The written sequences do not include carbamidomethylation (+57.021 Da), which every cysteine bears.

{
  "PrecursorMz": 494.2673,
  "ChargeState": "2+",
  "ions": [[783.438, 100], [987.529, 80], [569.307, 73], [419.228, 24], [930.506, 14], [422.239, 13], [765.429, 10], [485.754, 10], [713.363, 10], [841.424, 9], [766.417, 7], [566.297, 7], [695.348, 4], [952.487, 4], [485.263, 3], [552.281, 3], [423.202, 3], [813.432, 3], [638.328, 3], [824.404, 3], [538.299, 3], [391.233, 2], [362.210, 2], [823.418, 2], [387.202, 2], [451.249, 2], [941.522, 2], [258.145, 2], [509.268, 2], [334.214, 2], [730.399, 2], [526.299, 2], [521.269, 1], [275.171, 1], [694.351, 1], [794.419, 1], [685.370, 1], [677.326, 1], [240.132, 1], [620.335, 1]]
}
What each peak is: y5 at 783.438, precursor at 987.529, y4 at 569.307, b3 at 419.228, y6 at 930.506, y3 at 422.239, precursor-NH3++ at 485.754, b5 at 713.363, b6 at 841.424, y5-NH3 at 766.417, b4 at 566.297, b5-H2O at 695.348, precursor-H2O++ at 485.263, y4-NH3 at 552.281, internal FFQ at 423.202, a6 at 813.432, b6-NH3 at 824.404, a4 at 538.299, a3 at 391.233, b6-H2O at 823.418, y2-NH3 at 258.145, y2 at 275.171, a5 at 685.370
Call: GFK[+86.0368]FFQK
Estimated probability: 0.90
PTMs: hydroxyisobutyrylation on K3
Formula: C50H70N10O11
Calculated mass: 986.5226 Da
Protein's organism: Mus musculus
Measured neutral mass: 986.520 Da

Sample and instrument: Sample organism: Mus musculus. Sample conditions: material: kidney. Enzymatic digestion was performed using trypsin. Spectra were acquired on timsTOF Pro. The peak lists were processed by MaxQuant, which moves fragments of known charge to their 1+ m/z.